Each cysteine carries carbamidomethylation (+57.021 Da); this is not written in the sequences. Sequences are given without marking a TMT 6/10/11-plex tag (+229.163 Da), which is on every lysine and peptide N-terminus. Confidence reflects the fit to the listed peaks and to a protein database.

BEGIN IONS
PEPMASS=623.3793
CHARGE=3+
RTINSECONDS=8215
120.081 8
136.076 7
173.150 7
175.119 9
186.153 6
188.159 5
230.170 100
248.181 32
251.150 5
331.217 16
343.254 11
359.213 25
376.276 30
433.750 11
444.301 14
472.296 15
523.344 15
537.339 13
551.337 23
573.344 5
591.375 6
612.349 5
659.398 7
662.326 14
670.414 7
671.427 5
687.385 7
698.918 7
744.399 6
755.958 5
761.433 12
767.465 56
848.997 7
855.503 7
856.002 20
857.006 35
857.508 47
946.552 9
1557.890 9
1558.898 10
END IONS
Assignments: y1+ (376.276), y2+ (523.344), y3+ (670.414), y4+ (767.465), y6++ (591.375), y8++ (698.918), b1+ (359.213), b2+ (472.296), b3+ (573.344), b4+ (687.385), b6++ (551.337), a1+ (331.217), a2+ (444.301), F immonium (120.081), intact tag (230.170)
Likeliest peptide: EITNGKPFFK (99%)
Monoisotopic mass: 1867.1176 Da
Intensity explained: 52%
Bonds covered: 8 of 9
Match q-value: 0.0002
Source protein: Fibrillin-1 (FBN1, P35555)
Organism: Homo sapiens
Neutral mass: 1867.116 Da

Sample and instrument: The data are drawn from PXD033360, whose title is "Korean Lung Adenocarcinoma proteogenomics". The biological source of the sample is Homo sapiens. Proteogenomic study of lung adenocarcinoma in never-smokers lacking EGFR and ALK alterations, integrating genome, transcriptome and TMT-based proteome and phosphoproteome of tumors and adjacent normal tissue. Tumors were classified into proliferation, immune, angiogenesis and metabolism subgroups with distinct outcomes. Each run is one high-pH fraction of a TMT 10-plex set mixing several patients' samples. Experimental condition: material: lung tissue; clinical group: never-smoker lung adenocarcinoma without EGFR or ALK alteration; extract: tryptic peptides, high-pH reversed-phase fraction, global proteome; fraction: 21. Proteolytic enzyme: trypsin. Instrument and fragmentation method: Q Exactive, HCD.